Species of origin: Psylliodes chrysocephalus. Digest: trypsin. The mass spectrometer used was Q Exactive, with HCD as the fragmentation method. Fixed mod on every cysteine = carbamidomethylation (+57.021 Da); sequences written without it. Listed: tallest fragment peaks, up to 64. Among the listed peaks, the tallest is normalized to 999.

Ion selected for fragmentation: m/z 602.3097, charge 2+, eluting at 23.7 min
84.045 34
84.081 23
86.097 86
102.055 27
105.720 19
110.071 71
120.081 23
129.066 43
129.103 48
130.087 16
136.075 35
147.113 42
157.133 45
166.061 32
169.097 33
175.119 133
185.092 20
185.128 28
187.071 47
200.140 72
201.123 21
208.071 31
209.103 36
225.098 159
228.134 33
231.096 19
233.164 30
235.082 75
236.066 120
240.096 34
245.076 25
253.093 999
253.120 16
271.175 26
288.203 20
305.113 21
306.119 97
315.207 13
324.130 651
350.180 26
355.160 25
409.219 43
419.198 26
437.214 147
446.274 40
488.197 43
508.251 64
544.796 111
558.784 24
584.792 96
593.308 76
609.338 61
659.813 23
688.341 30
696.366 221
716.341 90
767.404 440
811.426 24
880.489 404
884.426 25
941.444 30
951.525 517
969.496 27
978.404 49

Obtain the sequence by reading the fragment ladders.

Given a precursor m/z of 602.3097 and a charge of 2+, the neutral mass equals 1202.605 Da.

From a start of water plus a proton (19.018), the y ions read from the C-terminal end:
y1 175.119: +156.101 = R
y2 288.203: +113.084 = L/I
y4 446.274: +158.071 = a gap (could be A + S, or G + T, in either order)
y5 609.338: +163.064 = Y
y6 696.366: +87.028 = S
y7 767.404: +71.038 = A
y8 880.489: +113.085 = L/I
y9 951.525: +71.036 = A
Difference between MH+ and the last y ion: 252.09 = a gap (could be D + H, in either order)

b ions, from the N-terminus, starting at a proton (1.007):
b2 253.093: +252.086 = a gap (could be D + H, in either order)
b3 324.130: +71.037 = A
b4 437.214: +113.084 = L/I
b5 508.251: +71.037 = A

That gives (252.086 Da)ALASY(158.071 Da)LR; these steps do not settle the rest. Leu and Ile weigh the same, so both are written L.

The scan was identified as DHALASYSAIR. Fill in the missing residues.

252.086 = DH (calculated 252.086)
158.071 = SA (calculated 158.069)
Whole peptide: calculated 1202.604 Da, measured 1202.605.

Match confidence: 99%
Labelled peaks: b2 = 253.09, b3 = 324.13, y9 = 951.53, y7 = 767.40, y8 = 880.49, y6 = 696.37, a2 = 225.10, b4 = 437.21, y1 = 175.12, y10²⁺ = 544.80, b3-H2O = 306.12, L/I immonium = 86.10, parent-H2O²⁺ = 593.31, b2-H2O = 235.08, H immonium = 110.07, b5 = 508.25, y5 = 609.34, int(AL-CO) = 157.13, a4 = 409.22, y4 = 446.27, int(HA) = 209.10, Y immonium = 136.08, int(AL) = 185.13, y2-NH3 = 271.18, y2 = 288.20